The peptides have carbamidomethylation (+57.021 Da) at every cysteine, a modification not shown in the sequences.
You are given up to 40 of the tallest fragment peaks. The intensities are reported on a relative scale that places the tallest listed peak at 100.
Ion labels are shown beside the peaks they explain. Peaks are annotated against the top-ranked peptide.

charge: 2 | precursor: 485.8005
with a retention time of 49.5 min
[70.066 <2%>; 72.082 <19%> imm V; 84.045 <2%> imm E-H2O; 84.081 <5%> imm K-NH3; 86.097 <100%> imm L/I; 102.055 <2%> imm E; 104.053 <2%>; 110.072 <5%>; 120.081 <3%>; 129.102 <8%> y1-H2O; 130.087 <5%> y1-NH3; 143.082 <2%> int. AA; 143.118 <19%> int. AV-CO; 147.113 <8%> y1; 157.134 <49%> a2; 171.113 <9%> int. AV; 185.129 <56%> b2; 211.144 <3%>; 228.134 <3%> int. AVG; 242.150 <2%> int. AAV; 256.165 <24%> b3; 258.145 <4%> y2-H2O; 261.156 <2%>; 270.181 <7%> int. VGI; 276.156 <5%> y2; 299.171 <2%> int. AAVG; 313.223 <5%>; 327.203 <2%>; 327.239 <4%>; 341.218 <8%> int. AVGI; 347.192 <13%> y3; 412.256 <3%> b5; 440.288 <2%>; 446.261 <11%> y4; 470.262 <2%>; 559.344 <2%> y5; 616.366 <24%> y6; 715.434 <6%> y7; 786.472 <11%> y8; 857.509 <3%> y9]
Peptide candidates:
1) LAAVGIVAEK [almost certain, 99%]
PTMs: none
Bond coverage: 9 of 9
Protein: Vitellogenin domain-containing protein (mttp, A0A8C4DHA7)
Residues: 268-277

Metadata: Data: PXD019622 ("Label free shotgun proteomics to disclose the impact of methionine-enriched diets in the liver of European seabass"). Material from Dicentrarchus labrax was analysed. The sample: material: liver; time: 85 days of feeding. Proteolytic enzyme: trypsin. Measurements were performed with Q Exactive as the instrument.